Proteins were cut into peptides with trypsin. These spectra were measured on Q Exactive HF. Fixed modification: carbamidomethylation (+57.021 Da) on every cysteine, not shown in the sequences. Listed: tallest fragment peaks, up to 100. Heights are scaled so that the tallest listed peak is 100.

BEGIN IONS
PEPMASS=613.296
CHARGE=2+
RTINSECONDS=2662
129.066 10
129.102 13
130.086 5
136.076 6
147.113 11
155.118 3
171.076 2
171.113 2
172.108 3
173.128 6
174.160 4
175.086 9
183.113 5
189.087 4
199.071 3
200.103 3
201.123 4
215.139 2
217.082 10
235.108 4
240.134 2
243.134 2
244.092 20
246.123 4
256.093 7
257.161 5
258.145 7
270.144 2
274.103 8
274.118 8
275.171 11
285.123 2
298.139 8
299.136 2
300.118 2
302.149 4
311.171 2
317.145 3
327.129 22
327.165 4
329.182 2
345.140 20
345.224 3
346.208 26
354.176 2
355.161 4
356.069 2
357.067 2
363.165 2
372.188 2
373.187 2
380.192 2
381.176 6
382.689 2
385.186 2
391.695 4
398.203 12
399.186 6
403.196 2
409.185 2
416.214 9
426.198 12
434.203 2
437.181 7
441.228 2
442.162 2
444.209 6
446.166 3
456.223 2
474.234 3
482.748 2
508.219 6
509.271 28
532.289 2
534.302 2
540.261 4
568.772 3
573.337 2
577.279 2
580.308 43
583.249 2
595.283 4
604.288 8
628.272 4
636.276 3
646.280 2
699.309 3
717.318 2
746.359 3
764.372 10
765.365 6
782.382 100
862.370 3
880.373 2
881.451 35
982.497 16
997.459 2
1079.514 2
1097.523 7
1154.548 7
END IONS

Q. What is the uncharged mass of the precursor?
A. It comes to 1224.577 Da, via (m/z − 1.00728) × 2.

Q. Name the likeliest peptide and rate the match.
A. AGDTVWAYSQK [99%]

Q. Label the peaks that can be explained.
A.
mz,ion
782.382,y6
881.451,y7
327.129,b4-H2O
345.140,b4
244.092,b3
982.497,y8
129.102,y1-H2O
426.198,b5-H2O
147.113,y1
275.171,y2
764.372,y6-H2O
129.066,b2
217.082,internal-DT
416.214,a5
604.288,parent-H2O++
274.103,internal-GDT
1154.548,y10
1097.523,y9
258.145,y2-NH3
256.093,internal-GDT-H2O
173.128,internal-TV-CO
508.219,internal-WAYS
444.209,b5
136.076,immonium Y
257.161,y2-H2O
183.113,internal-TV-H2O
130.086,y1-NH3
391.695,y6++
201.123,internal-TV
189.087,internal-DT-CO
235.108,internal-AY
540.261,y9-H2O++
317.145,a4
568.772,y10-H2O++
199.071,internal-DT-H2O
382.689,y6-H2O++
441.228,y7++
482.748,y8-H2O++
1079.514,y9-H2O